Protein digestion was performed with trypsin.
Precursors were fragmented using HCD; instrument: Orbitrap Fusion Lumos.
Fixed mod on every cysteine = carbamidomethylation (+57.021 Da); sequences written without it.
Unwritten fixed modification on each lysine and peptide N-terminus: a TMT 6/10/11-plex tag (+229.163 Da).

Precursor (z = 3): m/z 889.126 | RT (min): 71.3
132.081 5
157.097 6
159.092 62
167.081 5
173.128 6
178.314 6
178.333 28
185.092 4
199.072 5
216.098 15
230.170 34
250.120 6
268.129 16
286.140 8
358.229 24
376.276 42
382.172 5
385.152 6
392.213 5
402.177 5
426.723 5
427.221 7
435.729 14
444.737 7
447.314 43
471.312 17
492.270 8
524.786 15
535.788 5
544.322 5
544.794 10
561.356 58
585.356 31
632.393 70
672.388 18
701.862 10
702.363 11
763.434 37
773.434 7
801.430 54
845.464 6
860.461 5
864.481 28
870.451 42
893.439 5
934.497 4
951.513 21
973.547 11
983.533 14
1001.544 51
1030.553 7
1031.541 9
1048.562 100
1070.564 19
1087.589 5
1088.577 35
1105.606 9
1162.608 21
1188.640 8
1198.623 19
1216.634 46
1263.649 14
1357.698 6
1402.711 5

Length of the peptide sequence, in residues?
It contains 20 residues.

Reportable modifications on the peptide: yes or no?
None.

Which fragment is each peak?
y1 +K	376.276
y2 +A	447.314
y3 +N	561.356
y4 +A	632.393
y5 +M	763.434
y6 +T	864.481
y7 +S	951.513
y8 +P	1048.562
y8²⁺	524.786
y9 +N	1162.608
y10 +T	1263.649
b1 +Q	358.229
b2 +L	471.312
b3 +N	585.356
b4 +S	672.388
b5 +E	801.430
b7 +SL	1001.544
b8 +S	1088.577
b9 +Q	1216.634
b10 +W	1402.711
y8-H2O	1030.553
y8-NH3	1031.541
b6-H2O	870.451
b7-H2O	983.533
b8-H2O	1070.564
b9-H2O	1198.623
a5	773.434
a7	973.547
a9	1188.640
int. PS-CO	157.097
int. PS-H2O	167.081
int. PS	185.092
int. SQ	216.098
int. PST-H2O	268.129
int. PST	286.140
int. SQW	402.177
immonium W	159.092
cleaved tag	230.170

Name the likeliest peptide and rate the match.
QLNSESLSQWTNPSTMANAK (0.99)

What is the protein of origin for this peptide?
Serpin B5 (SERPINB5, P36952), residues 249 to 268.